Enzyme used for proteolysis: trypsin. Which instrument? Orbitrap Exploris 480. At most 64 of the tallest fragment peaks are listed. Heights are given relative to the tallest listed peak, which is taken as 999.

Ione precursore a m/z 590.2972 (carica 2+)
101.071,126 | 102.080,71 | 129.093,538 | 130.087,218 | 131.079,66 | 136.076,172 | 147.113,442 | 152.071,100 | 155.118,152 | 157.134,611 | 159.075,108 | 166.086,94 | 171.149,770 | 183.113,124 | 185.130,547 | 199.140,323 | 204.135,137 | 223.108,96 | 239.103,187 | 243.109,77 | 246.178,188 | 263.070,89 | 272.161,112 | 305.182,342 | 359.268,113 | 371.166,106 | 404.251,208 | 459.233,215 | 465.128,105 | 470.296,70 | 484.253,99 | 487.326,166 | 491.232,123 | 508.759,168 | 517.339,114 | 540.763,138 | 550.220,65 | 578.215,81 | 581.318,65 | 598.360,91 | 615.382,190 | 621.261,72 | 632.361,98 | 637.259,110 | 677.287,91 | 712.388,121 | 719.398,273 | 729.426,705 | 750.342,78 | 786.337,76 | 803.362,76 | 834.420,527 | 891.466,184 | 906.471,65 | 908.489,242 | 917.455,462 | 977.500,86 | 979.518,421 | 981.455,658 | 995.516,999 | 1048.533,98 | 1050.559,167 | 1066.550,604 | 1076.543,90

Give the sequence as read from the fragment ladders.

Charge 2+ and m/z 590.2972 put the neutral mass of the precursor at 1178.580 Da.

y series, read from the C-terminus, beginning at water plus a proton (19.018):
y1 147.113: +128.095 = K
y2 204.135: +57.022 = G
y3 305.182: +101.047 = T
y4 404.251: +99.069 = V
y5 517.339: +113.088 = L/I
y6 632.361: +115.022 = D
y7 719.398: +87.037 = S
y8 834.420: +115.022 = D
y9 981.455: +147.035 = M(+15.99)
Last y -> MH+ (whole peptide): 198.13 = a mass that would fit V + V

These steps get as far as <gap 198.13>M[Oxidation]DSDLVTGK, leaving the gaps open. Any L could be I.

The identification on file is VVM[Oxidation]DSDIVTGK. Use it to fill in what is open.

VV accounts for the 198.13 gap (calc. 198.137).
Peptide mass: 1178.585 Da (calculated).

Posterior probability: 99%
Marked peaks: 147.113 y1, 204.135 y2, 305.182 y3, 404.251 y4, 517.339 y5, 632.361 y6, 719.398 y7, 834.420 y8, 981.455 y9, 491.232 y9^2, 540.763 y10^2, 130.087 y1-17, 917.455 y9-64, 459.233 y9-64^2, 171.149 a2, 465.128 int. M[Oxidation]DSD